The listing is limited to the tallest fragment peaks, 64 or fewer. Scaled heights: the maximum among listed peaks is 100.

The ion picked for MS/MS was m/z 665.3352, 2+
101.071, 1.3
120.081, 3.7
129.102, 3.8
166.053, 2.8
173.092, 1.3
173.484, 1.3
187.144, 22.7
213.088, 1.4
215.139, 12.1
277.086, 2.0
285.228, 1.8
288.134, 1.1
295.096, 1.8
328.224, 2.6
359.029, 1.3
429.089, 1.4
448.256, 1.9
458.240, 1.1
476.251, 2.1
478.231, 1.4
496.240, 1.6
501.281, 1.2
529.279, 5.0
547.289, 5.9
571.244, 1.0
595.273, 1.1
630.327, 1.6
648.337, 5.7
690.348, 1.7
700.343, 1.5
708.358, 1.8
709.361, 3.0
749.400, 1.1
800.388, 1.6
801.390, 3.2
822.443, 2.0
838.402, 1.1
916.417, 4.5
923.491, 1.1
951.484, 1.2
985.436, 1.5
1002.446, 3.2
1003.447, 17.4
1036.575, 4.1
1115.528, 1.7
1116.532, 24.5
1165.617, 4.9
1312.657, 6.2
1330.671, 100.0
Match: TLLSDTKYLEM[Oxidation]
Conf.: near certain, 99%
Calculated mass: 1328.6534 Da | Bonds covered: 6 of 10 | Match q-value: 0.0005 | Protein's organism: Homo sapiens | Precursor neutral mass: 1328.656 Da | Stretches of unproven order: T1-L2, S4-D5, T6-K7, Y8-L9
Assigned peaks:
y1 +M[Oxidation]: 166.053
y2 +E: 295.096
y4 +YL: 571.244
y6 +TK: 800.388
y8 +SD: 1002.446
y9 +L: 1115.528
b2 +TL: 215.139
b3 +L: 328.224
y2-H2O: 277.086
a2: 187.144

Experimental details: Source organism: Homo sapiens. The sample: run type: fraction series; strain: SK-N-MC expressing HLA-A*02:01; material: cells; health: Ewing sarcoma; treatment: untreated; extract: HLA class I peptides (bb7.2 immunoprecipitation); fraction: 9. A protease was not used on the sample before the peptides were measured. Spectra from Orbitrap Fusion.